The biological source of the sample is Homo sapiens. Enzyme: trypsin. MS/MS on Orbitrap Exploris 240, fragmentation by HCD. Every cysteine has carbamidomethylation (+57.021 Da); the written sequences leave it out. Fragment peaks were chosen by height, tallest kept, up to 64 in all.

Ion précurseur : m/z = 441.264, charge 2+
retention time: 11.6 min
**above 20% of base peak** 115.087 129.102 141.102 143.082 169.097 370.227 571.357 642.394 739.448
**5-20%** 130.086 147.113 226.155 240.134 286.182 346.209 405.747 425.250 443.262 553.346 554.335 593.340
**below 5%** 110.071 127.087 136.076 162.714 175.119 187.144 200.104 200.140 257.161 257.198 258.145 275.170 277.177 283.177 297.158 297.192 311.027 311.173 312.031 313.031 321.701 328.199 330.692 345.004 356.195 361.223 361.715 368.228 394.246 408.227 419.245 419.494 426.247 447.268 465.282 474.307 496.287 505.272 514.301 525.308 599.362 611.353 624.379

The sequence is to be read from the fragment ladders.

Charge 2+ and m/z 441.264 put the neutral mass of the precursor at 880.513 Da.

y series, C-terminal residue first, counted from water plus a proton (19.018):
y1 147.113: +128.095 = K
y2 275.170: +128.057 = Q
y3 346.209: +71.039 = A
y4 474.307: +128.098 = K
y5 571.357: +97.050 = P
y6 642.394: +71.037 = A
y7 739.448: +97.054 = P
MH+ exceeds the last y ion by 142.07, corresponding to possibly A + A

b series, read from the N-terminus, starting from a proton (1.007):
b2 143.082: +142.075 = possibly A + A
b3 240.134: +97.052 = P
b4 311.173: +71.039 = A
b5 408.227: +97.054 = P

The steps fix <142.075>PAPKAQK, where a mass stands for residues that they leave open.

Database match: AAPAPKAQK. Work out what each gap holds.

The gap of 142.075 is AA, calculated 142.074.
The whole peptide comes to 880.513 Da, against 880.513 measured.

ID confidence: 99%
Labelled peaks: 147.113 = y1, 275.170 = y2, 346.209 = y3, 474.307 = y4, 571.357 = y5, 286.182 = y5²⁺, 642.394 = y6, 321.701 = y6²⁺, 739.448 = y7, 370.227 = y7²⁺, 405.747 = y8²⁺, 143.082 = b2, 240.134 = b3, 311.173 = b4, 408.227 = b5, 129.102 = y1-H2O, 130.086 = y1-NH3, 257.161 = y2-H2O, 258.145 = y2-NH3, 328.199 = y3-H2O, 554.335 = y5-NH3, 361.715 = y7-NH3²⁺, 115.087 = a2, 283.177 = a4, 141.102 = int. AP-CO, 169.097 = int. AP, 200.104 = int. AQ, 200.140 = int. KA, 226.155 = int. PK, 297.192 = int. APK, 368.228 = int. APKA, 394.246 = int. PAPK, 425.250 = int. PKAQ, 465.282 = int. PAPKA, 593.340 = int. PAPKAQ